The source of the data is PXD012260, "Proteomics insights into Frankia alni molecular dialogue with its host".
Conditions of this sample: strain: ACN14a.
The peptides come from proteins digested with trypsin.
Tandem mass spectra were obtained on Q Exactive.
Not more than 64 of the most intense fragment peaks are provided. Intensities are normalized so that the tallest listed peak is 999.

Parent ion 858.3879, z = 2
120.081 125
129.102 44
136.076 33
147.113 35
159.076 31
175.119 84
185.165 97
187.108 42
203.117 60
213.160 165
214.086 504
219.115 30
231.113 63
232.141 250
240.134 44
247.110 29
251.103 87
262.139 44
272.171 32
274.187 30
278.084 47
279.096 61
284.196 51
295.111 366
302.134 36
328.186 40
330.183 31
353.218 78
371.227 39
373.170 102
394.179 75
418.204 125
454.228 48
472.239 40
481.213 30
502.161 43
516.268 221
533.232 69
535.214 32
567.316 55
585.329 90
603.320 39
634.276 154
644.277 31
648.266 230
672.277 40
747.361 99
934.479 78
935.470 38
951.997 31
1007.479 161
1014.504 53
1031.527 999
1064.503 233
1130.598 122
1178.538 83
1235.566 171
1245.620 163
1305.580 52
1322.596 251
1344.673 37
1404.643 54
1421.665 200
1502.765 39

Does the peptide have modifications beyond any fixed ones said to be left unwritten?
Yes: oxidation on M2.

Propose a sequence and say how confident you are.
{"FM(+15.99)VSGNGPYLTDADGR": 0.99}

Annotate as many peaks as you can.
- imm F, 120.081
- imm Y, 136.076
- y1, 175.119
- b2-CH4SO, 231.113
- y2, 232.141
- b2, 295.111
- b3-CH4SO, 330.183
- b3, 394.179
- y4, 418.204
- b4, 481.213
- y5, 533.232
- y6, 634.276
- y7, 747.361
- y9, 1007.479
- y10, 1064.503
- y11, 1178.538
- y12, 1235.566
- y13-NH3, 1305.580
- y13, 1322.596
- y14-NH3, 1404.643
- y14, 1421.665

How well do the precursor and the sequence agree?
Expected m/z 858.3883; deviation -0.5 ppm.

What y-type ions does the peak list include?
y1, y2, y4, y5, y6, y7, y9, y10, y11, y12, y13 and y14.